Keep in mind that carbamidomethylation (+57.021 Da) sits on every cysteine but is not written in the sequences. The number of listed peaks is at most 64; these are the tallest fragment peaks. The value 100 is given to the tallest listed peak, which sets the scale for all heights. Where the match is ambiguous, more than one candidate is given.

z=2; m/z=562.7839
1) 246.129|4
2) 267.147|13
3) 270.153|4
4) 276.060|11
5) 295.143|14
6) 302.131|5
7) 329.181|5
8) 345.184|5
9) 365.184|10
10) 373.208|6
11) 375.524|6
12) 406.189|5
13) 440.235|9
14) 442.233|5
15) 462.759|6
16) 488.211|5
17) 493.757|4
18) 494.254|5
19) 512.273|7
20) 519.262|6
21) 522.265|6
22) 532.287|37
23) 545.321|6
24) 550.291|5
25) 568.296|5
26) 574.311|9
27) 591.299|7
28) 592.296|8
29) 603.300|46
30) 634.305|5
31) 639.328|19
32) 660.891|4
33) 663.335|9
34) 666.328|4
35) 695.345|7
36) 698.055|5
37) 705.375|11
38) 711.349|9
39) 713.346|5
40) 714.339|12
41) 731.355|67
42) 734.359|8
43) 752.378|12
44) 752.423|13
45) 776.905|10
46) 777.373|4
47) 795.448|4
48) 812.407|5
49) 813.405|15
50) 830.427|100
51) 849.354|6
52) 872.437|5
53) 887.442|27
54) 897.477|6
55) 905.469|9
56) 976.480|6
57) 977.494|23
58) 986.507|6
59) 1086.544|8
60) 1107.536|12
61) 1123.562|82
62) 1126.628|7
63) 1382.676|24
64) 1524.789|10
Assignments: a2 = 267.15, b2 = 295.14, y3 = 440.24, b4 = 522.27, y4 = 603.30, y5-NH3 = 714.34, y5 = 731.36, b6 = 813.41, y6 = 830.43, y7 = 977.49
Ranked matches:
1. FFVQYQHR (confidence 99%)
Modifications: none; Elemental formula: C54H73N15O12; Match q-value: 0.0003; Protein: Galectin-9 (Lgals9, O08573); Residues: 117-124; Neutral mass: 1123.553 Da; Stretches of unproven order: H7-R8

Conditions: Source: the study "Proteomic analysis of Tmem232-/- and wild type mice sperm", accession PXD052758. Taxon: Mus musculus. Experimental condition: material: sperm from caudal epididymis; time: 8 weeks old; multiplexed genotypes: Tmem232 knockout and wild type. The peptides result from digestion with trypsin. Spectra from timsTOF Pro. The software merged each recognised isotope cluster into one peak at charge 1.